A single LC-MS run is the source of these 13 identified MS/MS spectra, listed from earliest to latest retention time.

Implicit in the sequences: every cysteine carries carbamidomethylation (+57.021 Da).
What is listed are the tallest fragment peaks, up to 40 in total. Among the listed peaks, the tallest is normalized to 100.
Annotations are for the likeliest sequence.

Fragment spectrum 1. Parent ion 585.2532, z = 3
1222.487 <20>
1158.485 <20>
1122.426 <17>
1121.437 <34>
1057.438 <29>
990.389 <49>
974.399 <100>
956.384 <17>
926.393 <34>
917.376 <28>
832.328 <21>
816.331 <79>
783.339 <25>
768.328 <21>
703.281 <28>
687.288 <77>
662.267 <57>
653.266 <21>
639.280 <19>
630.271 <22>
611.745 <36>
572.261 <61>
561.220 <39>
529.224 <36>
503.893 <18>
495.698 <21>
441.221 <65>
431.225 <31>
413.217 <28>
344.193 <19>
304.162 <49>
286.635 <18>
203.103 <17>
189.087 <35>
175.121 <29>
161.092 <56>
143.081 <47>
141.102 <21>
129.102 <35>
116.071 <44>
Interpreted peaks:
a2	161.092
y1	175.121
b2	189.087
internal-TT	203.103
y4++	286.635
y2	304.162
internal-TK(gg)	344.193
b3-H2O	413.217
b3	431.225
y3	441.221
y9-CH4SO++	529.224
y9++	561.220
y4	572.261
y10++	611.745
y11-CH4SO++	630.271
y11-H2O++	653.266
y11++	662.267
y5	687.288
y12++	783.339
y6	816.331
y7	917.376
y8-H2O	956.384
y8	974.399
y9-CH4SO	1057.438
y9	1121.437
y10-CH4SO	1158.485
y10	1222.487
Candidate sequences:
  STK(gg)TTM(ox)GTEDMHER [99%]
Protein match: Solute carrier organic anion transporter family member 2B1 (Slco2b1, Q8BXB6)

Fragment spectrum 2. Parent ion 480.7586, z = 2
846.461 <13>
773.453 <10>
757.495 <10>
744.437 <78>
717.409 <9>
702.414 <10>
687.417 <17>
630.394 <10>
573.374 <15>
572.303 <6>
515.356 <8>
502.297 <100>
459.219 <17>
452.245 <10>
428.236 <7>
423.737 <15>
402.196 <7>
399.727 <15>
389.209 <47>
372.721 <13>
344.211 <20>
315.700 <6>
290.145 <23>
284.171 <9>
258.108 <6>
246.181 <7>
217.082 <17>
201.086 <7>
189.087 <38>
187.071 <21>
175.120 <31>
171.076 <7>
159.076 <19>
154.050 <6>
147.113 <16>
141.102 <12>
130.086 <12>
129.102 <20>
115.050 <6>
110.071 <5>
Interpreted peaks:
y1	175.120
a2	189.087
b2	217.082
y2	290.145
y5++	372.721
y6-H2O++	428.236
b3	459.219
y4	502.297
b4	572.303
y5	744.437
Candidate sequences:
  SEK(gg)LVDR [99%]
Protein match: Perilipin-5 (Plin5, Q8BVZ1)

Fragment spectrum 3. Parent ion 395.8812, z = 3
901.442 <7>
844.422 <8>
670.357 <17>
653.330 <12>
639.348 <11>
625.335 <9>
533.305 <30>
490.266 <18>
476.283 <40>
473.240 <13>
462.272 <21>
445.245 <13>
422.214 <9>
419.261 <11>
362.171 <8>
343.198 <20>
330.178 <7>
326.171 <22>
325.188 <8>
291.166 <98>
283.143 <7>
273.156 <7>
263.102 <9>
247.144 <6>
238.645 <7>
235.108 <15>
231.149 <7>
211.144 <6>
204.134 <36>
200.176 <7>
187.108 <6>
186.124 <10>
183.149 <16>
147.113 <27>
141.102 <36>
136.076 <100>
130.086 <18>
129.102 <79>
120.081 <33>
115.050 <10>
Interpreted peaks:
immonium F	120.081
y1-H2O	129.102
y1-NH3	130.086
immonium Y	136.076
y1	147.113
y2-H2O	186.124
y2-NH3	187.108
a2	200.176
y2	204.134
b2-NH3	211.144
internal-DF-CO	235.108
internal-DF	263.102
y3-H2O	273.156
y3	291.166
b3-H2O	325.188
b3-NH3	326.171
internal-K(gg)S	330.178
b3	343.198
internal-VDF	362.171
a4	462.272
b4-NH3	473.240
b4	490.266
y4	533.305
a5	625.335
b5	653.330
Candidate sequences:
  KVDFYK(gg)SGK [99%]
Protein match: 7-alpha-hydroxycholest-4-en-3-one 12-alpha-hydroxylase (Cyp8b1, O88962)

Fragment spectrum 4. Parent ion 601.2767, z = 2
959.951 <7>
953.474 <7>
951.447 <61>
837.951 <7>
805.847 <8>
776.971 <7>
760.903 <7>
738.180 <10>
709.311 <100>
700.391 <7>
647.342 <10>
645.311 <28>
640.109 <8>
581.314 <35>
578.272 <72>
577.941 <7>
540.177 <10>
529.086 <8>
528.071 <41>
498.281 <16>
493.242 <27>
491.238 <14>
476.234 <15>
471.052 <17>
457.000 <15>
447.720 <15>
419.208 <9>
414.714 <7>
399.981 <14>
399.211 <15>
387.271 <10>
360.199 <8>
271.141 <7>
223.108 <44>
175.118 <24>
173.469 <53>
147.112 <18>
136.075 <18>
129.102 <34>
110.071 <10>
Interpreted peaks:
immonium Y	136.075
y1	175.118
a2	223.108
y3	360.199
y7++	476.234
y4	491.238
b3	493.242
y5	578.272
y6	709.311
y7	951.447
Candidate sequences:
  SYK(gg)MSMANR [99%]
Protein match: Carbamoyl-phosphate synthase [ammonia], mitochondrial (Cps1, Q8C196)

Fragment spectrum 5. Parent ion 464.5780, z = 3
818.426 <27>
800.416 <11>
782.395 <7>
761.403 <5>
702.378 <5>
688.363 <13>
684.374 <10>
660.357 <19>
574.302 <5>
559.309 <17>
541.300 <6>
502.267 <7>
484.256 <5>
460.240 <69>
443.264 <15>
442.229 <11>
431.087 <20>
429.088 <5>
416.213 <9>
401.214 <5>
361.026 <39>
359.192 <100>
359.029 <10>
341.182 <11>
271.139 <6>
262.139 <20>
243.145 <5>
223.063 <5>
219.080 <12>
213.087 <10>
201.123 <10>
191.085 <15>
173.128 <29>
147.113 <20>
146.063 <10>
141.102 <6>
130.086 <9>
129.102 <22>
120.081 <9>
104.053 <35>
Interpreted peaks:
immonium M	104.053
y1-H2O	129.102
y1-NH3	130.086
y1	147.113
internal-SL-CO	173.128
a2	191.085
internal-SL	201.123
internal-PD	213.087
b2	219.080
y2	262.139
y3-H2O	341.182
y3	359.192
internal-K(gg)GT	401.214
y4-H2O	442.229
internal-SLK(gg)	443.264
y4	460.240
y5-H2O	541.300
y5	559.309
b4	574.302
y6	660.357
y7	761.403
y8-H2O	800.416
y8	818.426
Candidate sequences:
  MSLK(gg)GTTVTPDK [99%]

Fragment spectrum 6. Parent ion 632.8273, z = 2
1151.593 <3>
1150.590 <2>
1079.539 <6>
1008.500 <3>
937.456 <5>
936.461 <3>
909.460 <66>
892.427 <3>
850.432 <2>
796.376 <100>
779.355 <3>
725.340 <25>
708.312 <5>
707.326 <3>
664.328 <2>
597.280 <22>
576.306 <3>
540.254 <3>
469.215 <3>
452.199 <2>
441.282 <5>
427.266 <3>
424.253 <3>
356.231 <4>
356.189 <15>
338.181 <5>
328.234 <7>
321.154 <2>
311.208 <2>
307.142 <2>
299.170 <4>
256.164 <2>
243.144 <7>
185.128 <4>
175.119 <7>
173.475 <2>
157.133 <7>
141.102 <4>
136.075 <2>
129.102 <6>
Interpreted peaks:
immonium Y	136.075
internal-IA-CO	157.133
y1	175.119
internal-IA	185.128
y2-NH3	321.154
internal-K(gg)I-CO	328.234
y2	338.181
b2	356.189
internal-K(gg)I	356.231
internal-K(gg)IA	427.266
a3	441.282
y3-NH3	452.199
y3	469.215
y4	540.254
y9++	576.306
y5	597.280
y6-NH3	708.312
y6	725.340
y7-NH3	779.355
y7	796.376
y8-NH3	892.427
y8	909.460
y9	1151.593
Candidate sequences:
  (ac)-AK(gg)IAQGAMYR [99%]

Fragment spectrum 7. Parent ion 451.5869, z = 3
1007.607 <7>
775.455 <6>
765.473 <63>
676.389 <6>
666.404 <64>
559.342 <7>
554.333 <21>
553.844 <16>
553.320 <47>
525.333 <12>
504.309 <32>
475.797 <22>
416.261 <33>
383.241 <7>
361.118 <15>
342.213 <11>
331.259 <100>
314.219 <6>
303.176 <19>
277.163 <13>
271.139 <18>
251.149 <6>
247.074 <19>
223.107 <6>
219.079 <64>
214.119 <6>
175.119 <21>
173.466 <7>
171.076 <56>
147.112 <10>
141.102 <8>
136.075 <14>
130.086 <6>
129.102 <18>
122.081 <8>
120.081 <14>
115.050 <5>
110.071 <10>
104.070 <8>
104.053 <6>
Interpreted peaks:
immonium M	104.053
immonium H	110.071
y1	175.119
a2	219.079
b2	247.074
internal-LH	251.149
y4++	277.163
y2	303.176
internal-VK(gg)-CO	314.219
internal-VK(gg)	342.213
y6++	383.241
y3	416.261
y7++	504.309
y4	553.320
y8++	553.844
y5	666.404
y6	765.473
y7	1007.607
Candidate sequences:
  DMVK(gg)VLHIQR [99%]
Protein match: Uricase (Uox, P25688)

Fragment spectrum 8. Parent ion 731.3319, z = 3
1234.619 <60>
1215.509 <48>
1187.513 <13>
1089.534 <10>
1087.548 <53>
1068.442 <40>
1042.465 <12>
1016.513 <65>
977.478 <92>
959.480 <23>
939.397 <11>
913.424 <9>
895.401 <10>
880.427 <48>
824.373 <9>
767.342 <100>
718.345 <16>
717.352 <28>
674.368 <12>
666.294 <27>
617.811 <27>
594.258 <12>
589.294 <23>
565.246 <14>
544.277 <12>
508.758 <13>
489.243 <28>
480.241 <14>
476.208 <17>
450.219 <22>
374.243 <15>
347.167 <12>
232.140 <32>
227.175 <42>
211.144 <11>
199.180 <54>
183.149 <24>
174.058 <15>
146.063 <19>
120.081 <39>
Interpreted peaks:
immonium F	120.081
a1	146.063
b1	174.058
internal-PL-CO	183.149
internal-PL	211.144
y4	450.219
y9-H2O++	480.241
y9++	489.243
y5	565.246
y6	666.294
y7	767.342
b6	824.373
y8	880.427
b7	939.397
y9	977.478
b8	1068.442
a9	1187.513
b9	1215.509
Candidate sequences:
  (ac)-MEK(gg)AHADEFPLTTDSSEK [99%]
Protein match: Metalloreductase STEAP4 (Steap4, Q923B6)

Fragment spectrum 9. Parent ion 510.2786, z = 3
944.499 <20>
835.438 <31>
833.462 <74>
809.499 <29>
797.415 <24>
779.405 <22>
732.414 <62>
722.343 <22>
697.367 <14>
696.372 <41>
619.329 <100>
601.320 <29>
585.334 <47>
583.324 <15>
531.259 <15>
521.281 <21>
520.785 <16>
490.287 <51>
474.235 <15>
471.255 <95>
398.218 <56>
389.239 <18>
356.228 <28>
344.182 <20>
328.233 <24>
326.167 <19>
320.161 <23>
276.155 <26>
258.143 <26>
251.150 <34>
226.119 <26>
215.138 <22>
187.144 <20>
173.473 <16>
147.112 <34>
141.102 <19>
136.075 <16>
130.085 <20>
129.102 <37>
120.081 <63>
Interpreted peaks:
y1-H2O	129.102
y1-NH3	130.085
y1	147.112
internal-TL-CO	187.144
internal-TL	215.138
internal-PQ	226.119
y2-H2O	258.143
y2	276.155
a2	328.233
internal-TLE	344.182
b2	356.228
y3	389.239
b3	471.255
y4	490.287
y9-H2O++	520.785
y9-NH3++	521.281
y5-H2O	601.320
y5	619.329
b5	696.372
y6	732.414
b6-H2O	779.405
b6	797.415
y7	833.462
y8-NH3	944.499
Candidate sequences:
  K(gg)IDPQTLETLEK [99%]
Protein match: Beta,beta-carotene 15,15'-dioxygenase (Bco1, Q9JJS6)

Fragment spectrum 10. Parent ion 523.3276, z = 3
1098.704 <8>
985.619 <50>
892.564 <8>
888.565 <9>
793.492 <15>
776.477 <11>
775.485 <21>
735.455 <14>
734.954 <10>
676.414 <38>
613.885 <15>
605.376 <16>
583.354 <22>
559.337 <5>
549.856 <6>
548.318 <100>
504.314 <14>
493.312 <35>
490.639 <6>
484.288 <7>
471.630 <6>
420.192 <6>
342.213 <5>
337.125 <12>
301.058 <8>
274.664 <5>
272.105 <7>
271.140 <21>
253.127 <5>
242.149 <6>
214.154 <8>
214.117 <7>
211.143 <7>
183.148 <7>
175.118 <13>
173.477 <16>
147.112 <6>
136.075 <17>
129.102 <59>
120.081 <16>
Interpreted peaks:
immonium Y	136.075
y1	175.118
internal-LP-CO	183.148
internal-LP	211.143
internal-QL-CO	214.154
internal-QL	242.149
y4++	274.664
b2	342.213
internal-K(gg)QL	484.288
y8++	493.312
y4	548.318
y9++	549.856
b4	583.354
y10-NH3++	605.376
y10++	613.885
y5	676.414
y11++	734.954
y11++ isotope	735.455
y6	775.485
b6	793.492
y7	888.565
b7	892.564
y8	985.619
y9	1098.704
Candidate sequences:
  VK(gg)QLPLVKPYLR [99%]

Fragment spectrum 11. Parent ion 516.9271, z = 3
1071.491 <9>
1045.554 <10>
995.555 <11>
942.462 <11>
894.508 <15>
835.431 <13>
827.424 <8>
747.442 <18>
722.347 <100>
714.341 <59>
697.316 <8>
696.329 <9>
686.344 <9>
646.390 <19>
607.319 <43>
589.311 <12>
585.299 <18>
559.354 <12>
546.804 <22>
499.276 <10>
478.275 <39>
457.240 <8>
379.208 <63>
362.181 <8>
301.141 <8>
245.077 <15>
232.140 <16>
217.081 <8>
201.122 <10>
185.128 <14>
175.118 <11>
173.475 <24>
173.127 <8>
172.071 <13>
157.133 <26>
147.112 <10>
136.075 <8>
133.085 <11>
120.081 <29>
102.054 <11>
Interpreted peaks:
immonium E	102.054
immonium F	120.081
y1	175.118
internal-DE-CO	217.081
y2	232.140
internal-DE	245.077
y3-NH3	362.181
y3	379.208
b3	457.240
y4	478.275
b4	585.299
y5-H2O	589.311
y5	607.319
a5	686.344
b5-H2O	696.329
b5-NH3	697.316
b5	714.341
y6	722.347
b6	827.424
y7	835.431
b8	1071.491
Candidate sequences:
  K(gg)VDQELDEVFGR [99%]

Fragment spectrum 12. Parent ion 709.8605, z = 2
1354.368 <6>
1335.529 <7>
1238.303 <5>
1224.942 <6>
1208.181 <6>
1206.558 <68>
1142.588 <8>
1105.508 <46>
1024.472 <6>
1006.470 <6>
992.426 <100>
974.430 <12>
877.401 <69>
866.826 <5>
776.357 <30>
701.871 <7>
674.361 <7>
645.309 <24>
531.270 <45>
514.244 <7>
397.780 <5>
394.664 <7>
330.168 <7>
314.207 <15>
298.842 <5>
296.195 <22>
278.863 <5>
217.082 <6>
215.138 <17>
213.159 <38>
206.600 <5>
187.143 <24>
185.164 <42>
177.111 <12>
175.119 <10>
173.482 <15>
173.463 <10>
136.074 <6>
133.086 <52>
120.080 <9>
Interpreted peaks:
y1	175.119
a2	185.164
internal-LT-CO	187.143
b2	213.159
internal-LT	215.138
internal-DT	217.082
b3-H2O	296.195
b3	314.207
internal-TLD	330.168
y4-NH3	514.244
y4	531.270
y5	645.309
y6	776.357
y7	877.401
y8	992.426
y9	1105.508
y10	1206.558
Candidate sequences:
  VLTLDTMNPCVR [99%]
Protein match: Alanine aminotransferase 1 (Gpt, Q8QZR5)

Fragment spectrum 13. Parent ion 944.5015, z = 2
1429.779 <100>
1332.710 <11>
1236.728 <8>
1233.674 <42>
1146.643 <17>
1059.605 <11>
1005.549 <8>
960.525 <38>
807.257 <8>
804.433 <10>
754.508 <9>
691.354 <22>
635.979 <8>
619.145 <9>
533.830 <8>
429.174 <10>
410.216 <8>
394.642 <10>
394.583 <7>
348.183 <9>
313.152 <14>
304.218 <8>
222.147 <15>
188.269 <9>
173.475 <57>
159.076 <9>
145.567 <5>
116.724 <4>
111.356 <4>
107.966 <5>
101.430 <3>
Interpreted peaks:
internal-AS	159.076
b4-H2O	313.152
y7	691.354
y8	804.433
y10	960.525
y11	1059.605
y12	1146.643
y13	1233.674
y14	1332.710
y15	1429.779
Candidate sequences:
  TASAQPVSSVGVLGLGTMGR [90%]
Protein match: Peroxisomal bifunctional enzyme (Ehhadh, Q9DBM2)

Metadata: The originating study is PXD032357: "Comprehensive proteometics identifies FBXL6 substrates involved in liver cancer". The analysed material came from Mus musculus. The study asks how FBXL6 overexpression in hepatocytes drives hepatocellular carcinoma by profiling ubiquitinated proteins. Liver tissues were compared: normal liver, tumour-adjacent tissue and HCC tumours from Fbxl6 LSL;Alb-Cre and Alb-Cre mice, with two replicates per tissue group. Recorded for this sample: material: liver tissue; health: tumour-adjacent tissue. Digestion enzyme: trypsin. Instrument = Orbitrap Fusion; fragmentation = HCD.